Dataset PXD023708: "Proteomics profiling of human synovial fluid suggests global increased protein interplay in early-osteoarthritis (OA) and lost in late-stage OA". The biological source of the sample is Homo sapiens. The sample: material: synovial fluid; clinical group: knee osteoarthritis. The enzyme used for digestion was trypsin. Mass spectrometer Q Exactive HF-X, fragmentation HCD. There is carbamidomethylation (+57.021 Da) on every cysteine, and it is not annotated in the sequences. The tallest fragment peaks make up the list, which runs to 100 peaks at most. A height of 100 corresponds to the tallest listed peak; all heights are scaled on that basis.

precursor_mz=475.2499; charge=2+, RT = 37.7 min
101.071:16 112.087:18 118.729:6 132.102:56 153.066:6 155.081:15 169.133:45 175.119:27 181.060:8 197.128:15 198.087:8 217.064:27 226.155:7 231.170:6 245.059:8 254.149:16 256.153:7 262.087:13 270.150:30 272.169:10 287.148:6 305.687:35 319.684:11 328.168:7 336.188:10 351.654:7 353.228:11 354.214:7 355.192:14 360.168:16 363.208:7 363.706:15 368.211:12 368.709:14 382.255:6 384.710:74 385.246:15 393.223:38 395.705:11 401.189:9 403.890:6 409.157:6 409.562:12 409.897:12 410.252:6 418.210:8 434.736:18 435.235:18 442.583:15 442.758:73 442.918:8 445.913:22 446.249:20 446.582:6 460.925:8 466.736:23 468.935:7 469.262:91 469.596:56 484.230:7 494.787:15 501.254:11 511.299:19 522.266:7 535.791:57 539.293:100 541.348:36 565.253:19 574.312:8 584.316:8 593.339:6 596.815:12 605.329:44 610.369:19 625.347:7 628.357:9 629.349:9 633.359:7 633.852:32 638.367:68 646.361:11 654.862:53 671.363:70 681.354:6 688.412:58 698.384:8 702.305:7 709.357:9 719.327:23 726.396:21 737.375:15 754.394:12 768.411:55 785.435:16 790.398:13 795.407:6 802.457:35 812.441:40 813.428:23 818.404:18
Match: M(+15.99)NFRPGVL, probability 99%
Formula: C42H68N12O11S | Theoretical neutral mass: 948.4851 Da | Mass error: +0.1 ppm | Intensity explained: 23% | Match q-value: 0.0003 | Source protein: Inter-alpha-trypsin inhibitor heavy chain H4 (ITIH4, Q14624) | Protein positions: 658-665 | Species: Homo sapiens | Cleavage: one end was not made by the enzyme
Marked peaks:
| m/z | ion |
|---|---|
| 112.087 | imm R-NH3 |
| 132.102 | y1+ |
| 198.087 | b2-CH4SO+ |
| 231.170 | y2+ |
| 245.059 | b2-NH3+ |
| 262.087 | b2+ |
| 351.654 | b6-NH3++ |
| 360.168 | b6++ |
| 385.246 | y4+ |
| 393.223 | y7-NH3++ |
| 401.189 | b7-NH3++ |
| 409.157 | b3+ |
| 466.736 | prec-NH3++ |
| 501.254 | b4-CH4SO+ |
| 541.348 | y5+ |
| 565.253 | b4+ |
| 688.412 | y6+ |
| 702.305 | b6-NH3+ |
| 719.327 | b6+ |
| 754.394 | b7-CH4SO+ |
| 785.435 | y7-NH3+ |
| 790.398 | a7+ |
| 802.457 | y7+ |
| 818.404 | b7+ |